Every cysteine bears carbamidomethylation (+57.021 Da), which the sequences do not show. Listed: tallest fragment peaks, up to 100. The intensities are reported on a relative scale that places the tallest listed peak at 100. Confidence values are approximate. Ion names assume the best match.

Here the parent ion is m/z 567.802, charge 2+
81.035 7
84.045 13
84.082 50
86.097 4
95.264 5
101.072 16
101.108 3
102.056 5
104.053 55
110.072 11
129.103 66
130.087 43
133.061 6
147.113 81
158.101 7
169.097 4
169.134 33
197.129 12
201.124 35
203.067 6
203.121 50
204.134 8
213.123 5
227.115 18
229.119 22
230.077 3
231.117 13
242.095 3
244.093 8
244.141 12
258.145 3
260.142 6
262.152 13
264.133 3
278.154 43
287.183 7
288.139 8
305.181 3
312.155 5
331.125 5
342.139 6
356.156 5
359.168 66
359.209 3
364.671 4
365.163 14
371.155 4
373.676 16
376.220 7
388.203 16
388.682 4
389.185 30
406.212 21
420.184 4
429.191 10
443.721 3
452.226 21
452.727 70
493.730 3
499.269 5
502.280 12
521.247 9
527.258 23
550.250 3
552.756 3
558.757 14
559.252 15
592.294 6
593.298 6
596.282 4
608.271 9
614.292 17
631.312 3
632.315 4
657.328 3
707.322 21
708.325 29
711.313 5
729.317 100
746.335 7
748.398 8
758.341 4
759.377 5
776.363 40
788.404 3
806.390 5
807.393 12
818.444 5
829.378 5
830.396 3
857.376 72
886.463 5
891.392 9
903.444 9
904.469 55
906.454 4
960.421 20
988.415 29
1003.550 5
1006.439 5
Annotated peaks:
* 147.11 = y1
* 204.13 = y2
* 305.18 = y3
* 376.22 = y4
* 748.40 = y7
* 904.47 = y9
* 1003.55 = y10
* 502.28 = y10++
* 231.12 = b2
* 288.14 = b3
* 759.38 = b7
* 129.10 = y1-H2O
* 130.09 = y1-NH3
* 886.46 = y9-H2O
* 203.12 = a2
* 260.14 = a3
* 258.15 = GVT internal
* 84.08 = Imm-K-NH3
* 101.11 = Imm-K
* 104.05 = Imm-M
ID: MVGVTRDATGK
Estimated probability: 98%
Other candidates: none in contention
Mods: none; Explained intensity: 30%; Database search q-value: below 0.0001; Protein match: Glycine dehydrogenase (decarboxylating), mitochondrial (Gldc, Q91W43); Species: Mus musculus; Stretches of unproven order: T5-D7
Probably co-isolated: VEPVDASGTEK (2+, m/z 566.28): b2 229.12, y6 592.29, y7 707.32, y8 806.39, y9 903.44

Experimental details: Sample organism: Mus musculus. Recorded for this sample: material: primary hepatocytes; genotype: liver-specific Cluh knockout. The protease here was trypsin. The fragmentation method was HCD, and the measurements were made on Q Exactive.